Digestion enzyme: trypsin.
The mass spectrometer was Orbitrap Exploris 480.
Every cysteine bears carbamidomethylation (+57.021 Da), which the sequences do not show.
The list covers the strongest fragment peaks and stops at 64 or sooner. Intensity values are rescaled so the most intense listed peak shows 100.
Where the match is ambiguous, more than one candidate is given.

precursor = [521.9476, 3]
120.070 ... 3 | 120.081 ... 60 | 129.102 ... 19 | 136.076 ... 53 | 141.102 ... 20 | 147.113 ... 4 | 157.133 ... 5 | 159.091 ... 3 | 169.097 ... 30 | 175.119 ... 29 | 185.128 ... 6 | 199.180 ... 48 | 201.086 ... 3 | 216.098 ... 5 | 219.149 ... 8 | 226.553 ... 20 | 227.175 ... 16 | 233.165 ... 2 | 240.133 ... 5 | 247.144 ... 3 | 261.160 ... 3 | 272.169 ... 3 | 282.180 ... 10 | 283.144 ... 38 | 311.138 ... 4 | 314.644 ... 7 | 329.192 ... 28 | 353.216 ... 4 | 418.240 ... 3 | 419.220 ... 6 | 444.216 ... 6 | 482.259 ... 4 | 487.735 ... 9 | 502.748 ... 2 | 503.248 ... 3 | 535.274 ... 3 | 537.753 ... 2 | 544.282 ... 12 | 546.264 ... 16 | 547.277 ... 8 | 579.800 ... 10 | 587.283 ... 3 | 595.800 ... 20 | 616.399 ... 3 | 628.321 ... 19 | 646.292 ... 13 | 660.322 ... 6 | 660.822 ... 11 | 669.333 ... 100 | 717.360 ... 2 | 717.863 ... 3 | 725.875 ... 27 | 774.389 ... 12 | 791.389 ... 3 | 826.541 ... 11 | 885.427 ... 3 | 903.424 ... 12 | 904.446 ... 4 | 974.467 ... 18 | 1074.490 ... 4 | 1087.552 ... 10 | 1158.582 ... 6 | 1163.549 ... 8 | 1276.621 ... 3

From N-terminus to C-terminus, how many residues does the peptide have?
12 residues in total.

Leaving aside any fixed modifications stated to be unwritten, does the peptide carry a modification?
The answer is no.

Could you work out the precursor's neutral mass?
Applying (m/z − 1.00728) × 3 yields 1562.821 Da.

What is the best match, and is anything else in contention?
#1 LLFVSWRDEKDR (prob. 99%)

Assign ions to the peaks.
- 120.08: imm(F)
- 159.09: imm(W)
- 175.12: y1
- 199.18: a2
- 219.15: internal FV-CO
- 227.18: b2
- 233.17: internal LF-CO
- 247.14: internal FV
- 261.16: internal LF
- 418.24: y3
- 502.75: y7++
- 503.25: y7++ isotope
- 537.75: y8-NH3++
- 546.26: y8++
- 547.28: y4
- 587.28: y9-NH3++
- 595.80: y9++
- 660.32: y10-H2O++
- 660.82: y10-NH3++
- 669.33: y10++
- 717.36: y11-NH3++
- 717.86: y11-NH3++ isotope
- 725.88: y11++
- 1074.49: y8-NH3

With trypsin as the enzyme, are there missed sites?
Cleavage did not occur after R7 and K10; the total is 2.

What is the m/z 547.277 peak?
You are looking at y4 at m/z 547.277, which corresponds to the last 4 residues (EKDR), charge 1+.

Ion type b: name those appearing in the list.
b2.